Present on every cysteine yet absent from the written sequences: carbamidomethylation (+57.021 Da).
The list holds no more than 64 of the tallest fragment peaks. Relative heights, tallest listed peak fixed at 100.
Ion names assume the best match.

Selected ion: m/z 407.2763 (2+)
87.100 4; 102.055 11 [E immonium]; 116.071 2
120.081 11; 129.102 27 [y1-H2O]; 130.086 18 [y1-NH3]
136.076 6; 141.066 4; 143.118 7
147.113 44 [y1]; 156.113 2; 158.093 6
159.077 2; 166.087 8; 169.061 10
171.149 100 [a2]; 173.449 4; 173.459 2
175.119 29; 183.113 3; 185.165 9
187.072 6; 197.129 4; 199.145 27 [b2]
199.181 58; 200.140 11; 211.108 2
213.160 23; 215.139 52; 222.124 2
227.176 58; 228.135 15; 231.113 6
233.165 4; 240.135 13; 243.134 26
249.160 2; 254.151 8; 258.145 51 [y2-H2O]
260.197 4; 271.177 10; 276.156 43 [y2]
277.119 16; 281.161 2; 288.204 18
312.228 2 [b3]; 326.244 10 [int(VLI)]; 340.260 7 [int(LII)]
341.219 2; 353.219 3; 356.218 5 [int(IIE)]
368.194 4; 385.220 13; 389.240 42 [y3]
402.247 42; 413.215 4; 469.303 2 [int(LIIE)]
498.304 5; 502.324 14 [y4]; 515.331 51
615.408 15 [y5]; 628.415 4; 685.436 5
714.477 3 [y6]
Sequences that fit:
#1 VVLIIEK, probability 99%
Modified residues: none
Formula: C39H72N8O10
Error: +1.1 ppm
Share of listed intensity explained: 42%
Backbone bonds with an ion: 6 of 6
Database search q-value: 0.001
Protein: Dihydropteroate synthase (folP, D5RF44)
Stretches of unproven order: none

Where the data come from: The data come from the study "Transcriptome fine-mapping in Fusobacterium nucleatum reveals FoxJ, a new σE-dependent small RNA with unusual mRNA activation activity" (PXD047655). The sample was prepared from Fusobacterium nucleatum subsp. nucleatum ATCC 23726. Experimental condition: strain: ATCC 23726; material: cells; genome: NZ_CP028109.1. Digestion: trypsin. Instrument: Orbitrap Fusion; fragmentation: HCD.